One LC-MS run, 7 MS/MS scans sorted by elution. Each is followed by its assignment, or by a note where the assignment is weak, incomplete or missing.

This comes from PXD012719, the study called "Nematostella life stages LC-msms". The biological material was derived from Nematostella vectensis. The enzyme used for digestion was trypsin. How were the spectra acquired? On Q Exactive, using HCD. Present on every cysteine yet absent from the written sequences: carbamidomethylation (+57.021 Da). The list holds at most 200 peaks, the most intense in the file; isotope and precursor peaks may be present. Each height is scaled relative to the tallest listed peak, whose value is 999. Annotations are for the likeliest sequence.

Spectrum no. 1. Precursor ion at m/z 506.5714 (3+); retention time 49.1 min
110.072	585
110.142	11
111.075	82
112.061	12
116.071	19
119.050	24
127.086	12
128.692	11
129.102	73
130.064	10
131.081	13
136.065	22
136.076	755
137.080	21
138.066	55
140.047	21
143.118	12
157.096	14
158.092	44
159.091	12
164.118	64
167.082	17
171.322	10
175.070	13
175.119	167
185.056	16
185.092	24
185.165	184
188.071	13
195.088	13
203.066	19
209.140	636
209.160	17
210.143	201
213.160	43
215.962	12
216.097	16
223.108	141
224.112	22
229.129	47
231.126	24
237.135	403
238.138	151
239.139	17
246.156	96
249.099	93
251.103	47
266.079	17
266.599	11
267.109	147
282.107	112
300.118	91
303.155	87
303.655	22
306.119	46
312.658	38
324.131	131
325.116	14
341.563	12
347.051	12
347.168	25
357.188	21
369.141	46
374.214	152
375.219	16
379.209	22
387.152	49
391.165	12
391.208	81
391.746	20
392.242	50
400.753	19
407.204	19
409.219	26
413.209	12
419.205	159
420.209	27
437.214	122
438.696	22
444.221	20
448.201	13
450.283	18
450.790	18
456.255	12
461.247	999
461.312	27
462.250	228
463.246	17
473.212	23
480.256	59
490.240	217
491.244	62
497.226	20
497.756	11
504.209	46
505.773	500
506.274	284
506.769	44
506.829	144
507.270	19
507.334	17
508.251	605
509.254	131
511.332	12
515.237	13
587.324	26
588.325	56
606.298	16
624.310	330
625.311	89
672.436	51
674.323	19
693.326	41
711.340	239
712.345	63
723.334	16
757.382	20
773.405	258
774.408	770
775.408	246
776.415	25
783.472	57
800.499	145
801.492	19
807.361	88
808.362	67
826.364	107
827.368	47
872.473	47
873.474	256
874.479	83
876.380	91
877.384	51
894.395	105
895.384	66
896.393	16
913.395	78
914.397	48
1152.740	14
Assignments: 110.072 (immonium H); 111.075 (immonium H+i); 136.076 (immonium Y); 137.080 (immonium Y+i); 157.096 (int(PS-CO)); 158.092 (y(1)-NH3); 167.082 (int(PS-H2O)); 175.070 (int(SD-CO)); 175.119 (y(1)); 185.056 (int(SD-H2O)); 185.092 (int(PS)); 195.088 (int(HG)); 203.066 (int(SD)); 216.097 (int(SQ)); 223.108 (int(SY-CO)); 224.112 (int(SY-CO)+i); 229.129 (y(2)-NH3); 231.126 (y(4)²⁺); 246.156 (y(2)); 249.099 (b(2)-H2O); 251.103 (int(SY)); 267.109 (b(2)); 282.107 (int(PSD-H2O)); 300.118 (int(PSD)); 303.155 (b(6)²⁺); 303.655 (b(6)²⁺+i); 306.119 (b(3)-H2O); 312.658 (y(5)²⁺); 324.131 (b(3)); 347.168 (y(6)-H2O²⁺); 357.188 (y(3)-NH3); 374.214 (y(3)); 375.219 (y(3)+i); 379.209 (int(HGLA)); 387.152 (int(PSDS)); 409.219 (a(4)); 419.205 (b(4)-H2O); 420.209 (b(4)-H2O+i); 437.214 (b(4)); 438.696 (b(9)-H2O²⁺); 444.221 (y(4)-NH3); 448.201 (y(8)-H2O²⁺); 461.247 (y(4)); 462.250 (y(4)+i); 480.256 (a(5)); 490.240 (b(5)-H2O); 491.244 (b(5)-H2O+i); 508.251 (b(5)); 509.254 (b(5)+i); 606.298 (y(5)-H2O); 624.310 (y(5)); 625.311 (y(5)+i); 674.323 (b(7)-H2O); 693.326 (y(6)-H2O); 711.340 (y(6)); 712.345 (y(6)+i); 807.361 (b(8)); 808.362 (b(8)+i); 826.364 (y(7)); 827.368 (y(7)+i); 876.380 (b(9)-H2O); 877.384 (b(9)-H2O+i); 894.395 (b(9)); 895.384 (y(8)-H2O); 896.393 (y(8)-H2O+i); 913.395 (y(8)); 914.397 (y(8)+i)
Interpretation: EHGLAPSDSYSQAR
Match probability: 99%
From protein: Glutathione transferase (NEMVEDRAFT_v1g192646, A7SR87)
Organism: Nematostella vectensis

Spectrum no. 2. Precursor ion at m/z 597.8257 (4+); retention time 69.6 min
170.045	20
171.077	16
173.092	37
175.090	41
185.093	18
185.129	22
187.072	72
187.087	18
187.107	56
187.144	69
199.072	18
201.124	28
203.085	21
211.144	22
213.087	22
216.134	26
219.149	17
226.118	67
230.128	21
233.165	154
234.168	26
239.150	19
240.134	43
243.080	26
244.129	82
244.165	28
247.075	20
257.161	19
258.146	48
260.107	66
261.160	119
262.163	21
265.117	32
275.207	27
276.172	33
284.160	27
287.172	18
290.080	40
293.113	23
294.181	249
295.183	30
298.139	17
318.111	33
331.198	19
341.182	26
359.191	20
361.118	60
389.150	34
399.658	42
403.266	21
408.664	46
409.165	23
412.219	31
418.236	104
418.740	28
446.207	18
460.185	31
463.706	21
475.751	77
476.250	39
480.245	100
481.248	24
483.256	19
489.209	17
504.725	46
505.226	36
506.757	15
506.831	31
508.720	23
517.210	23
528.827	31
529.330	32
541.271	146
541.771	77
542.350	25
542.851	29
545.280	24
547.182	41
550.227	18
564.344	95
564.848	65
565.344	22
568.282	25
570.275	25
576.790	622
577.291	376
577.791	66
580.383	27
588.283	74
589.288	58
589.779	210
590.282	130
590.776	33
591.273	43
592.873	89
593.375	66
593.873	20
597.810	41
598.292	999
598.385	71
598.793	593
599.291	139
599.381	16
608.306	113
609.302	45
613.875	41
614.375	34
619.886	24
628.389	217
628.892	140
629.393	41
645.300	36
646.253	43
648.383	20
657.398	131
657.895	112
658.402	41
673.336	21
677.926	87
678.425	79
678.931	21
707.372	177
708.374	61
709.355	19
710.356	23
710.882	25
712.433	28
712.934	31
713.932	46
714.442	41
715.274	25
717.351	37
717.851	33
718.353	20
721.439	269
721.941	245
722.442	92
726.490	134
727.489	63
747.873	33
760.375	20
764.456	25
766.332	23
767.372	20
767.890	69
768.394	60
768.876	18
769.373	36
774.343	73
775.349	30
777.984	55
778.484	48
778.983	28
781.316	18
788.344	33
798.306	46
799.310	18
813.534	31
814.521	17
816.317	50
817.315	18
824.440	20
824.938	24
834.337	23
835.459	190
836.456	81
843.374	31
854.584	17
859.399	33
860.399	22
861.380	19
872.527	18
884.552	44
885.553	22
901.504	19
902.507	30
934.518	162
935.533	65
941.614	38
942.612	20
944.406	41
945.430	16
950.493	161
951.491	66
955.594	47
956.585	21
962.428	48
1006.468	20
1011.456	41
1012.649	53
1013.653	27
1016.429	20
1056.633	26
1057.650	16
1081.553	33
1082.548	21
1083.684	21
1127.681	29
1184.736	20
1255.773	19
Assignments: nothing assigned
Interpretation: no confident match

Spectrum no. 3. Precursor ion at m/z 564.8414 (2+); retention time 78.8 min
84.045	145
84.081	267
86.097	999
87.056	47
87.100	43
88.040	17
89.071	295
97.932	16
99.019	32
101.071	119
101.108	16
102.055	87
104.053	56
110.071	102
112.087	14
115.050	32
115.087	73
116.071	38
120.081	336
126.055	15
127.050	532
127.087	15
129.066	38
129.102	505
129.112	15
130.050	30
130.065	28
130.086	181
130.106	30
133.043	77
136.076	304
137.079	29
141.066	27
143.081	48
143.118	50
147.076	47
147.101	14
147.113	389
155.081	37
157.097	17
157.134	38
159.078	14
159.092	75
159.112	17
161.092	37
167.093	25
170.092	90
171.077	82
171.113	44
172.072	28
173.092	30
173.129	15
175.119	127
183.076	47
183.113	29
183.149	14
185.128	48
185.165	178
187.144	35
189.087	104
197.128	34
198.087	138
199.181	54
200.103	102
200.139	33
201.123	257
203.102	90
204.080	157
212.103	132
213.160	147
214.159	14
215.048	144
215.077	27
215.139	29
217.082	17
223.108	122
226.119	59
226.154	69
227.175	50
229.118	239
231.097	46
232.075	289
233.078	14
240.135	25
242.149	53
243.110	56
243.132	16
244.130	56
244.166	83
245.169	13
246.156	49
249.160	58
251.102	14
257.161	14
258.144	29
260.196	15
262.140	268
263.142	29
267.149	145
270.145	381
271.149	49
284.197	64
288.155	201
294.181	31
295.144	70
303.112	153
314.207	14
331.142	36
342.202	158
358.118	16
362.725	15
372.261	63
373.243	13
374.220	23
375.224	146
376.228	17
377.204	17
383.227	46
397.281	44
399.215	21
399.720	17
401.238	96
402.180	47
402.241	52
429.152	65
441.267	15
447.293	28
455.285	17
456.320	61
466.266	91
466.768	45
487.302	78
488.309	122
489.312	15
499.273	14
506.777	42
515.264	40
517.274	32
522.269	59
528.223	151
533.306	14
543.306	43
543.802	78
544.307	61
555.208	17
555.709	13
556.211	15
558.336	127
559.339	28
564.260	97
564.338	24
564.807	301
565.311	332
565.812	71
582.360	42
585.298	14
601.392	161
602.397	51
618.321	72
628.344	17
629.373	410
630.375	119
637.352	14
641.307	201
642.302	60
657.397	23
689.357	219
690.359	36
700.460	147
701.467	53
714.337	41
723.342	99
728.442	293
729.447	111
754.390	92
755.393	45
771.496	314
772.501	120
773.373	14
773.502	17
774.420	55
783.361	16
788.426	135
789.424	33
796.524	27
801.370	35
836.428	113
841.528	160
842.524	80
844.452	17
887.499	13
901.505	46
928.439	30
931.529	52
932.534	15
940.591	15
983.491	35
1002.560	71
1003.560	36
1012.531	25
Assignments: 84.045 (immonium Q-NH3); 86.097 (immonium L/I); 87.100 (immonium L/I+i); 101.071 (immonium Q); 112.087 (immonium R-NH3); 129.112 (immonium R); 161.092 (a(2)); 171.077 (b(2)-H2O); 175.119 (y(1)); 189.087 (b(2)); 242.149 (int(VAA)); 246.156 (y(2)); 270.145 (b(3)-H2O); 271.149 (b(3)-H2O+i); 284.197 (int(LVA)); 288.155 (b(3)); 314.207 (int(TVL)); 373.243 (a(4)); 383.227 (b(4)-H2O); 401.238 (b(4)); 402.241 (b(4)+i); 487.302 (y(4)); 558.336 (y(5)); 559.339 (y(5)+i); 629.373 (y(6)); 630.375 (y(6)+i); 728.442 (y(7)); 729.447 (y(7)+i); 841.528 (y(8)); 842.524 (y(8)+i); 940.591 (y(9))
Interpretation: STVLVAALQAR
Match probability: 99%
From protein: Dolichyl-diphosphooligosaccharide--protein glycosyltransferase 48 kDa subunit (NEMVEDRAFT_v1g186036, A7S5W3)
Organism: Nematostella vectensis

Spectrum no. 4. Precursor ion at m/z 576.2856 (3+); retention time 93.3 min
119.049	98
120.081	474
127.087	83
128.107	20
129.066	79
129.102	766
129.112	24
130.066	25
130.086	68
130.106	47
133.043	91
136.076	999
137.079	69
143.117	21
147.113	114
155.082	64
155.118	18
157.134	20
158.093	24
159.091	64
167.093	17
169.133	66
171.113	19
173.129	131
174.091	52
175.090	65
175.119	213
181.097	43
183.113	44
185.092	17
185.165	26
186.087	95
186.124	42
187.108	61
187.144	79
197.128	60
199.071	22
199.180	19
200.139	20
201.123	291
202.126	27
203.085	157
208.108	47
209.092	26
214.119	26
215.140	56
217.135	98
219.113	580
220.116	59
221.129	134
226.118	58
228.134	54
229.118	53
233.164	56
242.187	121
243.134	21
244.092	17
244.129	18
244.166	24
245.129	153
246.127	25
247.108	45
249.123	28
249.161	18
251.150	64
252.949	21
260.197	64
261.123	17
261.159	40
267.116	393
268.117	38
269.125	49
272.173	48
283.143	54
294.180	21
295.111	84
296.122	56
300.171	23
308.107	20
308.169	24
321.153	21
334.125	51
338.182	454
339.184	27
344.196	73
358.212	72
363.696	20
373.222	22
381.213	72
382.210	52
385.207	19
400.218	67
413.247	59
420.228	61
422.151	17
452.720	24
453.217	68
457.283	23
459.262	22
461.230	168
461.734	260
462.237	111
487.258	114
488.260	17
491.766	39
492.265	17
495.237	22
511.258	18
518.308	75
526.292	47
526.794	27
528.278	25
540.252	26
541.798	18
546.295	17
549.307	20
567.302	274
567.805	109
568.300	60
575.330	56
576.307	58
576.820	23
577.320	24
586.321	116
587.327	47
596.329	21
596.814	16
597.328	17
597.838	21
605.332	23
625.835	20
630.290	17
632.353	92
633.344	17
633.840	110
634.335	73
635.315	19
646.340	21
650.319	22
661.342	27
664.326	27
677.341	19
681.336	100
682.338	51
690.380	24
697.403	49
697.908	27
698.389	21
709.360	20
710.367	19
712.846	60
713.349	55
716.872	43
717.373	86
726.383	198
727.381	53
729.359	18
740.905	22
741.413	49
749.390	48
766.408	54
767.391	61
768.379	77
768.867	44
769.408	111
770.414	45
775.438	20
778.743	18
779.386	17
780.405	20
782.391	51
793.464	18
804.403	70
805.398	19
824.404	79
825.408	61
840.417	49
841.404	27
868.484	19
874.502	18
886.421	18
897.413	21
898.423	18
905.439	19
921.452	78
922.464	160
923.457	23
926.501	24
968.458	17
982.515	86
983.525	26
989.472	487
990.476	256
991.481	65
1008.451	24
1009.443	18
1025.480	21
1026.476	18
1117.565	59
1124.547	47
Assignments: 129.112 (immonium R); 136.076 (immonium Y); 137.079 (immonium Y+i); 158.093 (y(1)-NH3); 175.119 (y(1)); 267.116 (a(2)); 268.117 (a(2)+i); 295.111 (b(2)); 321.153 (y(2)-NH3); 334.125 (int(MAM)); 338.182 (y(2)); 339.184 (y(2)+i); 453.217 (y(3)); 495.237 (y(7)²⁺); 716.872 (y(11)²⁺); 729.359 (y(5)); 782.391 (y(12)²⁺); 989.472 (y(7)); 990.476 (y(7)+i); 991.481 (y(7)+2i); 1117.565 (y(8))
Interpretation: YMAMLKPYYLDYR
Match probability: 90%
From protein: 26S proteasome non-ATPase regulatory subunit 8 (NEMVEDRAFT_v1g190193, A7SIL7)
Organism: Nematostella vectensis

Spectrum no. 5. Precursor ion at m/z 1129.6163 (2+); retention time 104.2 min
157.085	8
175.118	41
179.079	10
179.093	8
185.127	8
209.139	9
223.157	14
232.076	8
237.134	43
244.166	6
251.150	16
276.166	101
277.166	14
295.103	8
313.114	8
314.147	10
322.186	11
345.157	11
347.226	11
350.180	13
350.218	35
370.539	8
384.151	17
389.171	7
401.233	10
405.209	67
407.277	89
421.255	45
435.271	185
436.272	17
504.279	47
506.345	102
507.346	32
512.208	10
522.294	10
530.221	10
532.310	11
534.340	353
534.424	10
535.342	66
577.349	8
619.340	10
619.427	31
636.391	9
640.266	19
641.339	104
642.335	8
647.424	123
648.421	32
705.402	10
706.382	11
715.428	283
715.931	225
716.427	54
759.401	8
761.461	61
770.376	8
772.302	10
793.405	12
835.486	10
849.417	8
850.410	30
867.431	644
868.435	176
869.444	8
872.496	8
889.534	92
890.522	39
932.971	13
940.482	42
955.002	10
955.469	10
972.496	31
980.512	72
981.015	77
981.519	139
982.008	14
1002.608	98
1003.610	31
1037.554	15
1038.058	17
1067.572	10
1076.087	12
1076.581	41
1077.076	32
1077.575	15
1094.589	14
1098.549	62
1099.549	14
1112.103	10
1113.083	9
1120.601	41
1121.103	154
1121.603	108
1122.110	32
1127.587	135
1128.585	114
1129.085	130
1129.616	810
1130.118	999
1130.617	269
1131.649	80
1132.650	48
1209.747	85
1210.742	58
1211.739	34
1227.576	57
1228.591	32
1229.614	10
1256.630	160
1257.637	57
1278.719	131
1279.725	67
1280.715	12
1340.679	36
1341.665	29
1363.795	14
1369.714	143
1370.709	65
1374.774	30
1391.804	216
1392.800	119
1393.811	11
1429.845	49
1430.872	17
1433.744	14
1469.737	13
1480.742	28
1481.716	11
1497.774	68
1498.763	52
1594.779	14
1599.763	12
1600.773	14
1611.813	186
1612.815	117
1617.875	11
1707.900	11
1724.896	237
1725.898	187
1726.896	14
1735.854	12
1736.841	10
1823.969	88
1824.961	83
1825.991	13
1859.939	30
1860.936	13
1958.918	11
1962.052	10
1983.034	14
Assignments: 175.118 (y(1)); 185.127 (b(2)); 209.139 (int(HV-CO)); 223.157 (int(LH-CO)); 237.134 (int(HV)); 251.150 (int(LH)); 276.166 (y(2)); 277.166 (y(2)+i); 322.186 (int(ALH)); 350.218 (int(LHV)); 405.209 (y(3)); 407.277 (a(4)); 421.255 (int(ALHV)); 435.271 (b(4)); 436.272 (b(4)+i); 504.279 (y(4)); 506.345 (a(5)); 507.346 (a(5)+i); 534.340 (b(5)); 535.342 (b(5)+i); 619.427 (a(6)); 641.339 (y(5)); 647.424 (b(6)); 761.461 (b(7)); 770.376 (y(6)); 849.417 (y(7)-H2O); 850.410 (y(7)-NH3); 867.431 (y(7)); 868.435 (y(7)+i); 869.444 (y(7)+2i); 872.496 (b(8)-NH3); 889.534 (b(8)); 972.496 (y(16)-NH3²⁺); 980.512 (y(8)); 1002.608 (b(9)); 1003.610 (b(9)+i); 1037.554 (y(17)²⁺); 1038.058 (y(17)²⁺+i); 1120.601 (parent-H2O²⁺); 1121.103 (parent-NH3²⁺); 1121.603 (parent-NH3²⁺+i); 1122.110 (parent-NH3²⁺+2i); 1127.587 (y(9)); 1128.585 (y(9)+i); 1129.616 (parent²⁺); 1130.118 (parent²⁺+i); 1130.617 (parent²⁺+2i); 1131.649 (b(10)); 1132.650 (b(10)+i); 1256.630 (y(10)); 1257.637 (y(10)+i); 1278.719 (b(11)); 1279.725 (b(11)+i); 1369.714 (y(11)); 1370.709 (y(11)+i); 1374.774 (b(12)-NH3); 1391.804 (b(12)); 1392.800 (b(12)+i); 1393.811 (b(12)+2i); 1480.742 (y(12)-NH3); 1497.774 (y(12)); 1594.779 (y(13)-NH3); 1611.813 (y(13)); 1612.815 (y(13)+i); 1617.875 (b(14)); 1724.896 (y(14)); 1725.898 (y(14)+i); 1726.896 (y(14)+2i); 1823.969 (y(15)); 1824.961 (y(15)+i)
Interpretation: LALHVLNQLEFIPEHVETR
Match probability: 99%
From protein: C2 domain-containing protein (NEMVEDRAFT_v1g98802, A7RZG6)
Organism: Nematostella vectensis

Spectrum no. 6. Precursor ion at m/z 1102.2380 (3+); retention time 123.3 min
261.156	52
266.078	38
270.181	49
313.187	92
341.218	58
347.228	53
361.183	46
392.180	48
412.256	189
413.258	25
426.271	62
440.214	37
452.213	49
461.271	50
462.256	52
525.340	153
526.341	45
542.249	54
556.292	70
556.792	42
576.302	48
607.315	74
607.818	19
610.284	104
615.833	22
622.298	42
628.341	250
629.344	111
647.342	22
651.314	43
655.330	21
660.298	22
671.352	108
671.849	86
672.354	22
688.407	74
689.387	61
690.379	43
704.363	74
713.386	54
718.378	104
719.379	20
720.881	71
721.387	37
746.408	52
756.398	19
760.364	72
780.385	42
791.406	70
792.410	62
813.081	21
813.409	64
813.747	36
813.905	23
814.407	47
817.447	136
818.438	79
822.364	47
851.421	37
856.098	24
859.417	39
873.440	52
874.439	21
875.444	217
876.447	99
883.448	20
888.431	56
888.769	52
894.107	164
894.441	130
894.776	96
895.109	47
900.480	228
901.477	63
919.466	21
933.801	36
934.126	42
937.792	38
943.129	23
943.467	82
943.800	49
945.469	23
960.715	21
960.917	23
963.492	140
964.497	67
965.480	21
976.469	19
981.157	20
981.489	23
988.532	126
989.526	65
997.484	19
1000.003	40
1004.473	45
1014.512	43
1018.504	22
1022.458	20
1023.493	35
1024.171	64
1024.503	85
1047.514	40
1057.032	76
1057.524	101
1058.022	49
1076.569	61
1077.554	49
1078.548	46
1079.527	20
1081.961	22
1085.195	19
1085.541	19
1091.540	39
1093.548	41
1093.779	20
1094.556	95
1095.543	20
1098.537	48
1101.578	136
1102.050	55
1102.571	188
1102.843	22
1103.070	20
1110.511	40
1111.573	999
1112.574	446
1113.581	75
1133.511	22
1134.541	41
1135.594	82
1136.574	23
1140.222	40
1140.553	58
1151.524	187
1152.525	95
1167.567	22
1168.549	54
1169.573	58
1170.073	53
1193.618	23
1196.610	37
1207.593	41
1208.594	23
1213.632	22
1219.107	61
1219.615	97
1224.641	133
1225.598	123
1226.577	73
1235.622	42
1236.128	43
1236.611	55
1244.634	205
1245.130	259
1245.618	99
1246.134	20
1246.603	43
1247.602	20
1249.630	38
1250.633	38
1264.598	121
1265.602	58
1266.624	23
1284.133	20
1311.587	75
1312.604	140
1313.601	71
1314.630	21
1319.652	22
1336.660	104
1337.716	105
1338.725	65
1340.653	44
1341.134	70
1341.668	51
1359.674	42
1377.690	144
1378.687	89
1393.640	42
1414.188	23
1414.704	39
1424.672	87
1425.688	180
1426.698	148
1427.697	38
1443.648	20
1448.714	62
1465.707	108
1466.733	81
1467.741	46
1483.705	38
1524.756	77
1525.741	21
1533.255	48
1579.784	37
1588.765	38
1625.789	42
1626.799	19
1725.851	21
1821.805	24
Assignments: 261.156 (y(2)); 270.181 (b(3)); 341.218 (b(4)); 412.256 (b(5)); 413.258 (b(5)+i); 440.214 (int(PNLD)); 452.213 (int(EPPQ)); 461.271 (y(4)); 525.340 (b(6)); 526.341 (b(6)+i); 542.249 (int(PDSLE)); 556.292 (y(10)²⁺); 556.792 (y(10)²⁺+i); 576.302 (y(5)); 610.284 (int(PPQEGT)); 651.314 (int(PNPNLD)); 655.330 (int(PDSLEL)); 688.407 (b(7)); 689.387 (y(6)); 817.447 (b(8)); 883.448 (y(8)-NH3); 900.480 (y(8)); 901.477 (y(8)+i); 997.484 (y(9)-NH3); 1014.512 (y(9)); 1094.556 (y(10)-NH3); 1111.573 (y(10)); 1112.574 (y(10)+i); 1113.581 (y(10)+2i); 1235.622 (y(23)-H2O²⁺); 1236.128 (y(23)-H2O²⁺+i); 1244.634 (y(23)²⁺); 1245.130 (y(23)²⁺+i); 1725.851 (b(17))
Interpretation: AVVAAIYEPPQEGTPDSLELLPNPNLDTVNK
Match probability: 90%
From protein: Nuclear protein localization protein 4 homolog (NEMVEDRAFT_v1g176363, A7T2C7)
Organism: Nematostella vectensis

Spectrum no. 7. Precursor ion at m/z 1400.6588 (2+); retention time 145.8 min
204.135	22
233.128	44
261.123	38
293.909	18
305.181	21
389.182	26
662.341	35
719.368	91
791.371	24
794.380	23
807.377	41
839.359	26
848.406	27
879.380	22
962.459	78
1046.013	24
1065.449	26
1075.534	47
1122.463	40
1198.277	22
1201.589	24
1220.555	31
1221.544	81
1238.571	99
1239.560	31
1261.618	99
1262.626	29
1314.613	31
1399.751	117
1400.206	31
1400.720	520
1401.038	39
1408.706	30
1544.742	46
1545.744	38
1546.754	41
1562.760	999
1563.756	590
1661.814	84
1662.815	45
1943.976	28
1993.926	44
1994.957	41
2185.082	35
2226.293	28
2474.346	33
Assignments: 204.135 (y(2)); 233.128 (int(PY-CO)); 261.123 (int(PY)); 305.181 (y(3)); 662.341 (y(7)); 719.368 (y(8)); 807.377 (b(7)); 848.406 (y(9)); 962.459 (y(10)); 1075.534 (y(11)); 1122.463 (b(10)-NH3); 1220.555 (b(11)-H2O); 1221.544 (b(11)-NH3); 1238.571 (b(11)); 1261.618 (y(12)); 1262.626 (y(12)+i); 1408.706 (y(13)); 1544.742 (y(15)-H2O); 1545.744 (y(15)-H2O+i); 1546.754 (y(15)-H2O+2i); 1562.760 (y(15)); 1563.756 (y(15)+i); 1661.814 (y(16)); 1662.815 (y(16)+i); 1993.926 (y(19))
Interpretation: GVWGPYFSNMVPGFWLNEGGQTATGK
Match probability: 90%
From protein: FGGY carbohydrate kinase domain-containing protein (NEMVEDRAFT_v1g199753, A7RNK8)
Organism: Nematostella vectensis